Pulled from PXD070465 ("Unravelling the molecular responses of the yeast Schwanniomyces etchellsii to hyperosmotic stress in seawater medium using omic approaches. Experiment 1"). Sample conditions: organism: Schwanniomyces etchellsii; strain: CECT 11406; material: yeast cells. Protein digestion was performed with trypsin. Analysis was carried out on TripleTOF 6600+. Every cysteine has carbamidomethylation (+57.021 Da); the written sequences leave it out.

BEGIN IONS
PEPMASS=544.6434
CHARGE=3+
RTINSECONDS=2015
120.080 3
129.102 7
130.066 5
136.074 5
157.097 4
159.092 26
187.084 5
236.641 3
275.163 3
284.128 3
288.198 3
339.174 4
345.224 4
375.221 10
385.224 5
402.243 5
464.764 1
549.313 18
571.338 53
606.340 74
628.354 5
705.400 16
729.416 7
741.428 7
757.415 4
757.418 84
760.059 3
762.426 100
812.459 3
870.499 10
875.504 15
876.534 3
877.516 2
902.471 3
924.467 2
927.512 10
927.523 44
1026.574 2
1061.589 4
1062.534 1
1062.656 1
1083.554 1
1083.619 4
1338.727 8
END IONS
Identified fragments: 120.080 is imm. F, 129.102 is internal GV-CO, 157.097 is internal GV, 159.092 is imm. W, 236.641 is b4++, 275.163 is y5++, 345.224 is y3+, 375.221 is b3+, 385.224 is y4-NH3+, 402.243 is y4+, 549.313 is y5+, 571.338 is b5+, 606.340 is y6+, 705.400 is y7+, 729.416 is b14++, 757.415 is b6+, 762.426 is y8+, 870.499 is b7+, 875.504 is y9+, 927.523 is b8+, 1026.574 is b9+, 1061.589 is y10+, 1083.619 is b10+
What it could be:
1. RAFPVWLGVGFGLGR (near certain)
Modifications: none
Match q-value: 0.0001